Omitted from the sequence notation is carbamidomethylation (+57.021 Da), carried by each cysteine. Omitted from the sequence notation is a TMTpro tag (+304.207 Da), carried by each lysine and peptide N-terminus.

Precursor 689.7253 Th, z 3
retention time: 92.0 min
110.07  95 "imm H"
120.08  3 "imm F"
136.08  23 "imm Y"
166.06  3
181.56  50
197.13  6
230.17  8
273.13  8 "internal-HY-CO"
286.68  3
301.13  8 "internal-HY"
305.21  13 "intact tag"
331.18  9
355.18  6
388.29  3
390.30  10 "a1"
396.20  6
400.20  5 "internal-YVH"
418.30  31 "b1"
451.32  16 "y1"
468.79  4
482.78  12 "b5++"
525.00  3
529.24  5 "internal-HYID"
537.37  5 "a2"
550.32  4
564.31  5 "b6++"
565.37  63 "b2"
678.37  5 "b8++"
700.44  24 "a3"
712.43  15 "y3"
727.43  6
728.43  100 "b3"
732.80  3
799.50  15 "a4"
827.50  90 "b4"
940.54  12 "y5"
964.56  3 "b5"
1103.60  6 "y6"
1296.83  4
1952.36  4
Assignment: LFYVHYIDFNK
Estimated probability: 0.99
Close rivals: nothing close
Mods: only the fixed ones; Molecular formula: C89[13C]14H149N17[15N]4O23; Error: +2.6 ppm; Protein's organism: Homo sapiens; Precursor neutral mass: 2066.154 Da

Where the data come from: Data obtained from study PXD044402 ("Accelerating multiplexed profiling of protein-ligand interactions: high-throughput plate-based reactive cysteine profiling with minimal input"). Species of origin: Homo sapiens. Sample conditions: strain: HEK293T; material: cell lysate; extract: DBIA-labelled cysteine peptides, streptavidin enrichment. Proteolysis was carried out with trypsin. Acquisition details: instrument Orbitrap Eclipse, fragmentation HCD.